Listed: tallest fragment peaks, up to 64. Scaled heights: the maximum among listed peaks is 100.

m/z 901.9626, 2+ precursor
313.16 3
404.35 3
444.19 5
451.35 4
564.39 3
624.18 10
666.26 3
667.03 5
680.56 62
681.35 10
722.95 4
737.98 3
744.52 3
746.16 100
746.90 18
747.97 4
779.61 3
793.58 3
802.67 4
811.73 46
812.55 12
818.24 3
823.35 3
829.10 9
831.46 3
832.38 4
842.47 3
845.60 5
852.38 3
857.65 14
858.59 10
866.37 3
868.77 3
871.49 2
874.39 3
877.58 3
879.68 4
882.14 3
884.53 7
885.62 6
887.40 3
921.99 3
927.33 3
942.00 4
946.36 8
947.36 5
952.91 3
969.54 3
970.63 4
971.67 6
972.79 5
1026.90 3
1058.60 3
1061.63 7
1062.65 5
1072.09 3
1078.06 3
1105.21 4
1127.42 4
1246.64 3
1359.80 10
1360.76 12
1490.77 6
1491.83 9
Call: (tmtpro)-VINLLNC(cam)DIMMY, 0.90
Backbone bonds with an ion: 7 of 11
Species: Homo sapiens
Neutral mass: 1801.911 Da
Residues the ladder does not order: I2-L4, C7-D8, M11-Y12
Marked peaks: y_2+ at 313.16; b_1+ at 404.35; y_3+ at 444.19; b_4+ at 744.52; y_6+ at 832.38; b_5+ at 857.65; b_5+ iso1 at 858.59; y_7+ at 946.36; y_7+ iso1 at 947.36; b_6+ at 971.67; b_8+ at 1246.64; b_9+ at 1359.80; b_10+ at 1490.77

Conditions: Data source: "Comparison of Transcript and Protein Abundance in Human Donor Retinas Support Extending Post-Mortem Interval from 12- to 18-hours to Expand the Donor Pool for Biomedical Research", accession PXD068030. The sample was obtained from Homo sapiens. Experimental condition: material: retina (macular punch inferior to fovea); mixed in multiplex: post-mortem interval 12 h and 18 h, 7 donors; fraction: high pH fraction 31% acetonitrile. The digestion used trypsin. The mass spectrometer used was Orbitrap Eclipse, with CID as the fragmentation method. The fragment scans are low resolution (about ±0.5 m/z).